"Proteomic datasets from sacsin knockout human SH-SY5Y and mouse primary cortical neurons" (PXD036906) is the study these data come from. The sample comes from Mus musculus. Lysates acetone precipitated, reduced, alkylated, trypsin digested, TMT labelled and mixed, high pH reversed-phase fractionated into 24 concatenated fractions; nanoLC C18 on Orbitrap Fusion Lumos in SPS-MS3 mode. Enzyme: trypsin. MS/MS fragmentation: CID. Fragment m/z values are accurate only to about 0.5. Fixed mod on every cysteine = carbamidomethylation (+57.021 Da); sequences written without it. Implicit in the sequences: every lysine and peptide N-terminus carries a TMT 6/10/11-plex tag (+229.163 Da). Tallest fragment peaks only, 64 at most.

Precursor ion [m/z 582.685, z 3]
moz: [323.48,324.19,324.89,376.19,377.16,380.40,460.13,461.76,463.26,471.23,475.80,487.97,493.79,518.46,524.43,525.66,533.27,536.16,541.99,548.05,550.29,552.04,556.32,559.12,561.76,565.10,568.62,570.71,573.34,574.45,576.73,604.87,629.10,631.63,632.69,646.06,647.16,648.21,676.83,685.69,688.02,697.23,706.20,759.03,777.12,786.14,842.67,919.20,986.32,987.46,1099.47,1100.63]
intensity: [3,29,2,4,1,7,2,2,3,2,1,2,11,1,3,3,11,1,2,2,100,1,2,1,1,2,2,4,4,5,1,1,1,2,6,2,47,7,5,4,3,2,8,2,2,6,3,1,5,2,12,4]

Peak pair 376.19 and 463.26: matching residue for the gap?
The gap is 87.07, which matches serine (S), residue mass 87.03.

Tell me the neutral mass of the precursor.
1745.033 Da, from (m/z − 1.00728) × 3.

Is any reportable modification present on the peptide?
Negative.

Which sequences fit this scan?
LSLSEGGLIPSSK [confident]

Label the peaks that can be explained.
mz,ion
324.19,y_4^2
376.19,y_1
377.16,y_1 M+1
463.26,y_2
493.79,b_8^2
533.27,y_3-NH3
550.29,y_3 or b_9^2
647.16,y_4
648.21,y_4 M+1
676.83,b_12-H2O^2
685.69,b_12^2
986.32,b_8
1099.47,b_9
1100.63,b_9 M+1